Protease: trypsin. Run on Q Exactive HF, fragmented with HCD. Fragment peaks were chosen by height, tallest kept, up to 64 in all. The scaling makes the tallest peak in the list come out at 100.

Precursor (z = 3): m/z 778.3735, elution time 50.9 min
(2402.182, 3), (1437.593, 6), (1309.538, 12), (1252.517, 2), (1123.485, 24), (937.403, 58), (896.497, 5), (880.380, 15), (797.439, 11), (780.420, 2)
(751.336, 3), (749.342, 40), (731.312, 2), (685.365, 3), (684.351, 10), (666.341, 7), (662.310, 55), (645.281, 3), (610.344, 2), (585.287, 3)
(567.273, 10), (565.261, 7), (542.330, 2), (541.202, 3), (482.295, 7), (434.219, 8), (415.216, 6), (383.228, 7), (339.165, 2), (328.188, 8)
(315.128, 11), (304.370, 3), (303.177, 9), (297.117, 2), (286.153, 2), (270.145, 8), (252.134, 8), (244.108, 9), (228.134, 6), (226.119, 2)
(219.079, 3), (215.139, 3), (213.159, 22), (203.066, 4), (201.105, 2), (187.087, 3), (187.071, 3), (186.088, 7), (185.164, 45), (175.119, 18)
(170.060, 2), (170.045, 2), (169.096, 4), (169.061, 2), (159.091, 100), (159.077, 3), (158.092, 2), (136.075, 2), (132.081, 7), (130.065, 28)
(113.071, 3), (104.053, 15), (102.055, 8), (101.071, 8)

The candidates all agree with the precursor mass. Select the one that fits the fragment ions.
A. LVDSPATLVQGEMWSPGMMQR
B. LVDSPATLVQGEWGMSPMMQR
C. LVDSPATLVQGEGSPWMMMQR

Candidate B, LVDSPATLVQGEWGMSPMMQR. b and y ions that find a matching peak: 14 for A, 18 for B and 14 for C.

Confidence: high
Peak assignments: 175.119 y1, 303.177 y2, 434.219 y3, 565.261 y4, 662.310 y5, 749.342 y6, 880.380 y7, 937.403 y8, 1123.485 y9, 1252.517 y10, 1309.538 y11, 1437.593 y12, 213.159 b2, 328.188 b3, 415.216 b4, 684.351 b7, 797.439 b8, 896.497 b9, 158.092 y1-NH3, 286.153 y2-NH3, 645.281 y5-NH3, 666.341 b7-H2O, 185.164 a2, 159.077 int(GE-CO), 169.061 int(GE-H2O), 169.096 int(PA), 186.088 int(QG), 187.071 int(GE), 203.066 int(DS), 215.139 int(TL), 219.079 int(MS), 228.134 int(VQ), 244.108 int(WG), 252.134 int(PAT-H2O), 270.145 int(PAT), 297.117 int(QGE-H2O), 315.128 int(QGE), 383.228 int(PATL), 482.295 int(PATLV), 101.071 Q immonium, 102.055 E immonium, 104.053 M immonium, 159.091 W immonium